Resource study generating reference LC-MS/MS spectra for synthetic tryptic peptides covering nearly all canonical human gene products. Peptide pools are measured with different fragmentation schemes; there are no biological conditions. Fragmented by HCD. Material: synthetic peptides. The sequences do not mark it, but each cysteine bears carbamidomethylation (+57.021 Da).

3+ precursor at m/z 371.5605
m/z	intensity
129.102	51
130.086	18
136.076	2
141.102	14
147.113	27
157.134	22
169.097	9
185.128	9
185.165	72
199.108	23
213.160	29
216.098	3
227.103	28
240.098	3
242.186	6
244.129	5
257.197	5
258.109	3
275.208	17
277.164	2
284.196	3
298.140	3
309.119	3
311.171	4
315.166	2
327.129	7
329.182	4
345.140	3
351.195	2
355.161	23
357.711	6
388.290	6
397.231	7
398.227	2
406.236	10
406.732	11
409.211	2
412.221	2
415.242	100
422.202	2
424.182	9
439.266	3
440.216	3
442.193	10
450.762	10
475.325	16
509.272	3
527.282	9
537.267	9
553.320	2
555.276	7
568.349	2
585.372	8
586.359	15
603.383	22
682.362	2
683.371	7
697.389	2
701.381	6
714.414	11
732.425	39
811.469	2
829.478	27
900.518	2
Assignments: 147.113 y1+ +K, 275.208 y2+ +K, 388.290 y3+ +L, 475.325 y4+ +S, 603.383 y5+ +Q, 732.425 y6+ +E, 829.478 y7+ +P, 415.242 y7++, 277.164 y7+++, 900.518 y8+ +A, 450.762 y8++, 213.160 b2+ +VL, 284.196 b3+ +A, 129.102 y1-H2O+, 130.086 y1-NH3+, 257.197 y2-H2O+, 585.372 y5-H2O+, 586.359 y5-NH3+, 714.414 y6-H2O+, 357.711 y6-H2O++, 811.469 y7-H2O+, 406.236 y7-H2O++, 406.732 y7-NH3++, 185.165 a2+, 141.102 int(AP-CO), 157.134 int(LA-CO), 169.097 int(AP), 185.128 int(LA), 199.108 int(PE-CO), 216.098 int(QS), 227.103 int(PE), 240.098 int(EQ-H2O), 242.186 int(LK), 258.109 int(EQ), 298.140 int(APE), 311.171 int(QSL-H2O), 327.129 int(EQS-H2O), 329.182 int(QSL), 345.140 int(EQS), 355.161 int(PEQ), 442.193 int(PEQS), 555.276 int(PEQSL), 683.371 int(PEQSLK)
Candidates, best first:
1. VLAPEQSLKK 99%
Mods: none; Chemical formula: C50H89N13O15; Intensity explained: 90%; Bond coverage: 8 of 9; Observed mass: 1111.660 Da; Stretches of unproven order: V1-L2